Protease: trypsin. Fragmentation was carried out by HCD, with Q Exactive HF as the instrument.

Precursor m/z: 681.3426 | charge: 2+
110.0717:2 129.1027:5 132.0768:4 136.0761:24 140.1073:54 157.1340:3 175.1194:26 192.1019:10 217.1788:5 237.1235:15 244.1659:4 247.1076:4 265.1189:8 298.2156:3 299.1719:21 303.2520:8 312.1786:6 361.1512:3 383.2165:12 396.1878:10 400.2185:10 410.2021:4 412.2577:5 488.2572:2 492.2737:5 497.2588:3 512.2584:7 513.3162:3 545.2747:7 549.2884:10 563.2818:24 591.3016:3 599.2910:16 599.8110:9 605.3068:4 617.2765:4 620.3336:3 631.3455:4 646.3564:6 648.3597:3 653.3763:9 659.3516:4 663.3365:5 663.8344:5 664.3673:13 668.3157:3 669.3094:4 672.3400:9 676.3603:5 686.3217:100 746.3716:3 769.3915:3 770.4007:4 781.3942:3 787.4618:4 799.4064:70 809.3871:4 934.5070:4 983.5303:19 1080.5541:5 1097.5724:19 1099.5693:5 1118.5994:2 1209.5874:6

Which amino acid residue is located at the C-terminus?
Arginine, R.

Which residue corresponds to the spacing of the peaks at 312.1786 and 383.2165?
Spacing 71.0379 -> alanine (A), residue mass 71.0371.

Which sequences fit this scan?
YTNK[Propionyl]ISSEAHR
Conf.: 90%

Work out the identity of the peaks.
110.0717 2 imm(H)
129.1027 5 n/a
132.0768 4 n/a
136.0761 24 imm(Y)
140.1073 54 n/a
157.1340 3 n/a
175.1194 26 y(1)
192.1019 10 n/a
217.1788 5 n/a
237.1235 15 a(2)
244.1659 4 n/a
247.1076 4 b(2)-H2O
265.1189 8 b(2)
298.2156 3 internal K[Propionyl]I
299.1719 21 internal NK[Propionyl]
303.2520 8 n/a
312.1786 6 y(2)
361.1512 3 b(3)-H2O
383.2165 12 y(3)
396.1878 10 n/a
400.2185 10 internal TNK[Propionyl]
410.2021 4 n/a
412.2577 5 internal NK[Propionyl]I
488.2572 2 n/a
492.2737 5 y(8)++
497.2588 3 n/a
512.2584 7 y(4)
513.3162 3 n/a
545.2747 7 b(4)-H2O
549.2884 10 y(9)++
563.2818 24 b(4)
591.3016 3 y(10)-NH3++
599.2910 16 y(5)
599.8110 9 y(10)++
605.3068 4 n/a
617.2765 4 n/a
620.3336 3 n/a
631.3455 4 n/a
646.3564 6 n/a
648.3597 3 n/a
653.3763 9 n/a
659.3516 4 n/a
663.3365 5 n/a
663.8344 5 n/a
664.3673 13 n/a
668.3157 3 y(6)-H2O
669.3094 4 n/a
672.3400 9 p-H2O++
676.3603 5 n/a
686.3217 100 y(6)
746.3716 3 b(6)-NH3
769.3915 3 n/a
770.4007 4 n/a
781.3942 3 y(7)-H2O
787.4618 4 n/a
799.4064 70 y(7)
809.3871 4 n/a
934.5070 4 n/a
983.5303 19 y(8)
1080.5541 5 y(9)-NH3
1097.5724 19 y(9)
1099.5693 5 n/a
1118.5994 2 n/a
1209.5874 6 n/a